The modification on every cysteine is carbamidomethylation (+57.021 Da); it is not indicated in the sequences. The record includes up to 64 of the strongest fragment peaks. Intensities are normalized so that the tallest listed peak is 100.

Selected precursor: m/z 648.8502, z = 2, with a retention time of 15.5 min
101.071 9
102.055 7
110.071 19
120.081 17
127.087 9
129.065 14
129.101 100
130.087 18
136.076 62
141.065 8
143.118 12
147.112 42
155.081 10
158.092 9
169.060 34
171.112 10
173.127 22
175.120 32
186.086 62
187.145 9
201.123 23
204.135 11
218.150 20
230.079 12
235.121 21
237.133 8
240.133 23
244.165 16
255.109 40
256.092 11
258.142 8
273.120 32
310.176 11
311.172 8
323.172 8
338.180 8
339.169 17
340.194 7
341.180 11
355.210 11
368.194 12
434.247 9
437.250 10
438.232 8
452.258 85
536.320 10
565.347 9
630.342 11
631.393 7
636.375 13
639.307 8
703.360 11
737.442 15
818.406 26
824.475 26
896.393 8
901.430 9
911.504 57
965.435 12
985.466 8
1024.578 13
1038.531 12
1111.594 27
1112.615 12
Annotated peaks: 101.071 (immonium Q), 110.071 (immonium H), 129.101 (y1-H2O), 130.087 (y1-NH3), 147.112 (y1), 158.092 (a2), 169.060 (b2-NH3), 186.086 (b2), 201.123 (y2-NH3), 218.150 (y2), 235.121 (int(PH)), 255.109 (b3-H2O), 256.092 (b3-NH3), 273.120 (b3), 338.180 (y3-NH3), 355.210 (y3), 368.194 (b4-H2O), 434.247 (y4-H2O), 452.258 (y4), 565.347 (y5), 636.375 (y6), 737.442 (y7), 824.475 (y8), 911.504 (y9), 1024.578 (y10), 1111.594 (y11)
Candidates, best first:
* GQSLSSTALPHAK (confident)
Calculated monoisotopic mass: 1295.6834 Da; Error: +1.9 ppm; Explained intensity: 59%; Bonds covered: 11 of 12; Measured neutral mass: 1295.686 Da

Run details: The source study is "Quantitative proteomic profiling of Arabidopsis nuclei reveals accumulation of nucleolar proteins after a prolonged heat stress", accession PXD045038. The sample comes from Arabidopsis thaliana. The study asks how heat stress changes the nuclear proteome of Arabidopsis seedlings. Nuclei were isolated from 15-day-old Col-0 seedlings at 22 °C, after 37 °C for 4 h or 24 h, and after 24 h recovery at 22 °C, with three biological replicates each, and analysed by label-free quantification. Sample conditions: strain: Col-0; material: seedling nuclei; time: 15-day-old seedlings; medium: MS medium with 1% sucrose; extract: nuclear protein extract. The proteins had been digested by trypsin. Measured on Q Exactive Plus.